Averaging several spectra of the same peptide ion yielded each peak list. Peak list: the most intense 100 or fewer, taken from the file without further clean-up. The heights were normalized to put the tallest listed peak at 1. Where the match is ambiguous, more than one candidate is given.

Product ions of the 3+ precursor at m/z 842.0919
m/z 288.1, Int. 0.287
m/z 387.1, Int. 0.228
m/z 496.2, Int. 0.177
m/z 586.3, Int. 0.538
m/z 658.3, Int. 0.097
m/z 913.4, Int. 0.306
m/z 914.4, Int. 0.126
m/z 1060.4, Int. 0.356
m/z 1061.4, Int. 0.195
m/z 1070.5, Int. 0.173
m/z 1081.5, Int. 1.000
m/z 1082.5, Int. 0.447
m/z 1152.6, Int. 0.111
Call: FASVPC(+57.02)GGGGVAVAAAAPAAGGAAPAAEAK (low, 60%); alternatively something else (low, 40%)
Explained peaks:
b(3)-H2O: 288.1
b(4)-H2O: 387.1
y(6): 586.3
y(11): 913.4
y(11) isotope: 914.4
b(12): 1060.4
b(12) isotope: 1061.4
y(13): 1081.5
y(13) isotope: 1082.5
y(14): 1152.6

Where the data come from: The sample derives from Zea mays. Fragmentation mode: HCD. Fragment tolerance: 0.5 m/z.